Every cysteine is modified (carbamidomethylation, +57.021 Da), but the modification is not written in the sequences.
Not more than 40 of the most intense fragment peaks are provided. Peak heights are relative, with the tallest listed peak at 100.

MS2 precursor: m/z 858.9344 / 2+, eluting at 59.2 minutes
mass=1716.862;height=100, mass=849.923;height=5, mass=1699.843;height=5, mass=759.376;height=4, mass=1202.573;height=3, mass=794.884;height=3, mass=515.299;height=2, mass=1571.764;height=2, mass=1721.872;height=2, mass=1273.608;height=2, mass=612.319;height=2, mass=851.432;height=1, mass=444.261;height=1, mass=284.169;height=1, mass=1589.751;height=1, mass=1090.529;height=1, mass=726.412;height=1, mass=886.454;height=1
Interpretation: KAMLANMACSLIEHK (very high, 99%)
Chemical formula: C72H125N21O21S3
Monoisotopic mass: 1715.8521 Da
Error: +1.2 ppm
Intensity explained: 92%
Bond coverage: 7 of 14
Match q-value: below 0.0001
Protein match: Large ribosomal subunit protein bL17 (rplQ, A5FN14)
Organism: Flavobacterium johnsoniae
Measured neutral mass: 1715.854 Da
Order taken from the database: M3-L4, N6-A8, S10-E13, H14-K15
Fragment ions: y2 284.169, b4 444.261, b5 515.299, b6-NH3 612.319, y6 726.412, y13++ 759.376, y14++ 794.884, precursor-H2O++ 849.923, y7 886.454, y10 1202.573, y11 1273.608, y14-NH3 1571.764, precursor 1716.862

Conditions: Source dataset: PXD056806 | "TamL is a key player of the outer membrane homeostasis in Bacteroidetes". Biological source: Flavobacterium johnsoniae. The digest was prepared with trypsin. Which instrument? timsTOF Pro.